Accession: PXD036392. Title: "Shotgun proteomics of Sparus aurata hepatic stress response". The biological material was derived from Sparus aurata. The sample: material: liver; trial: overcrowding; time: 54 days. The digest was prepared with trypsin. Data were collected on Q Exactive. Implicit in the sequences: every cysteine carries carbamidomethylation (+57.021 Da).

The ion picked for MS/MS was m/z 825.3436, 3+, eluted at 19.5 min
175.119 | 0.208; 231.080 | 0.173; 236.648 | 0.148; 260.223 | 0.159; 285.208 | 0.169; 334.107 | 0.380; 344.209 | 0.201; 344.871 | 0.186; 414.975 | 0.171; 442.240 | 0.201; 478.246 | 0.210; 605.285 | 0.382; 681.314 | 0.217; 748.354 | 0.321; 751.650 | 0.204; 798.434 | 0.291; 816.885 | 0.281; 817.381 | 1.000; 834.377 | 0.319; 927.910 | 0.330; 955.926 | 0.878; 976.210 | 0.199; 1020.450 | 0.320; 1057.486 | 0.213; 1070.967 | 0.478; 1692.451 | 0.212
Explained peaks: 175.119 y1, 334.107 b3, 748.354 y14 2+, 798.434 y7, 834.377 y16 2+, 955.926 y19 2+, 1020.450 y20 2+, 1070.967 y21 2+
Proposed sequence: GEM[Oxidation]TEGGEGDENQGGPDQGNRPAR (confidence 90%)
Mods: oxidation on M3
Theoretical neutral mass: 2473.0160 Da
Error: -2.8 ppm
Bond coverage: 7 of 23
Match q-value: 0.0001
Observed mass: 2473.009 Da